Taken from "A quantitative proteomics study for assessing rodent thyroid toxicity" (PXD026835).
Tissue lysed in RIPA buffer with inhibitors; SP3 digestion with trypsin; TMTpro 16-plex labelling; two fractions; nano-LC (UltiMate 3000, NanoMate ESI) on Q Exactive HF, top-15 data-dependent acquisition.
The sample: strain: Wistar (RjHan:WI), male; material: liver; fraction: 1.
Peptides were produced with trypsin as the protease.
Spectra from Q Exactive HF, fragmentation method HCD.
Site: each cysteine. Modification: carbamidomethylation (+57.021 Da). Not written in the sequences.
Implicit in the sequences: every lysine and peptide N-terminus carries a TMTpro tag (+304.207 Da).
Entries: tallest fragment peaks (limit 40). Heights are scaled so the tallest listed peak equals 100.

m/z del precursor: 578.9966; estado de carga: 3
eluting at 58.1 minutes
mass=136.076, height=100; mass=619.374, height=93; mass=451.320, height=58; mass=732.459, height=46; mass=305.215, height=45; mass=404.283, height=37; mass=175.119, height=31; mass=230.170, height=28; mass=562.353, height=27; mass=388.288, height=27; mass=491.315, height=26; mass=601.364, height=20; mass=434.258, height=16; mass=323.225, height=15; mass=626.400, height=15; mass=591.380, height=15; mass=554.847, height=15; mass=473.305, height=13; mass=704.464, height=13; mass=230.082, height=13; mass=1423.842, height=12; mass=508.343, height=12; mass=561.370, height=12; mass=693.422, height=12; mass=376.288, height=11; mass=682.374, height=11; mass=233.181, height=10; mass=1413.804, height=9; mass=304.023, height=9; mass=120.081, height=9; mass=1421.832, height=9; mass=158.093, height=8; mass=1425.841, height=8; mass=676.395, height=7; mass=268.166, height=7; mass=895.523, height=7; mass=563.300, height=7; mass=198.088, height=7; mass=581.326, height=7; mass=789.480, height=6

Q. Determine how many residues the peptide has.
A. Length: 9 residues.

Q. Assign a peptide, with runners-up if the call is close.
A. VSQLYM[+15.9949]NQK (0.99)

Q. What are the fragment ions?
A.
136.076 immonium Y
619.374 b3
451.320 y1
732.459 b4
305.215 intact tag
404.283 b1
562.353 y2-NH3
491.315 b2
601.364 b3-H2O
591.380 a3
473.305 b2-H2O
704.464 a4
561.370 y2-H2O
693.422 y3
376.288 a1
676.395 y3-NH3
895.523 b5